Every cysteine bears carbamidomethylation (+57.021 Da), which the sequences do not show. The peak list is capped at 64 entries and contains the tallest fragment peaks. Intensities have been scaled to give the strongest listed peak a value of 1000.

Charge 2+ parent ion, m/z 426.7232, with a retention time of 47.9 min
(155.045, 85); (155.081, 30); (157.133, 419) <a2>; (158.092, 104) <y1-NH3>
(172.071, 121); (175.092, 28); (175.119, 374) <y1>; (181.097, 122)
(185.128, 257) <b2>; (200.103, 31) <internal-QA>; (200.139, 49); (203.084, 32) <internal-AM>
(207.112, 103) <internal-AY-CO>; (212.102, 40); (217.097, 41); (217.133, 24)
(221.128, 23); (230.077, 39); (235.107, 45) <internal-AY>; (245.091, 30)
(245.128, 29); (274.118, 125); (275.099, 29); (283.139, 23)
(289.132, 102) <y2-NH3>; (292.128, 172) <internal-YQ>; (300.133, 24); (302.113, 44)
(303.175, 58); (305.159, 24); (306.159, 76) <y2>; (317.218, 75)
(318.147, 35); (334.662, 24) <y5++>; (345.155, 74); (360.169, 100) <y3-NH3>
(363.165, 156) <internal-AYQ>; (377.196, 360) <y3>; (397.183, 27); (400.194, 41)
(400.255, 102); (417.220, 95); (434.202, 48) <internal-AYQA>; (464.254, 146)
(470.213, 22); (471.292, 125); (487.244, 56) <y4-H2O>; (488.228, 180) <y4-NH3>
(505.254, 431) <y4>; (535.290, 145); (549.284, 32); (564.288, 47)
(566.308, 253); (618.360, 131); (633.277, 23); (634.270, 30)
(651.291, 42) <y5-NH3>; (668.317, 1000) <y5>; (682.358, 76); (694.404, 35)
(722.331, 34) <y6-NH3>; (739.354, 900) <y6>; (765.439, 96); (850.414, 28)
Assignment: IAYQAMR
P(correct): 0.99
Lower-ranked matches: none found
Chemical formula: C37H61N11O10S | Intensity explained: 66% | Bond coverage: 6 of 6 | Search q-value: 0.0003 | Taxon: Ruegeria pomeroyi | Neutral mass: 851.432 Da
Another precursor seems to contribute: DNTPGGATFNGAR, charge 3, m/z 426.53; its peaks: 230.077 -> b2, 303.175 -> y3, 417.220 -> y4, 564.288 -> y5, 850.414 -> y9

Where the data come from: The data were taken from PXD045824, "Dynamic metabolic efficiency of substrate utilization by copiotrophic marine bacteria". Species listed for the study: Alteromonas macleodii and Ruegeria pomeroyi DSS-3. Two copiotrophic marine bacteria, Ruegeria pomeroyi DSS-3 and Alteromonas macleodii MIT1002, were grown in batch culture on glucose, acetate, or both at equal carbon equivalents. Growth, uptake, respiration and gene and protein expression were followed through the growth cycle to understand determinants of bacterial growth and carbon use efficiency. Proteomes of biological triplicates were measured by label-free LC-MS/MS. The digest was prepared with trypsin. Mass spectrometer: Orbitrap Fusion.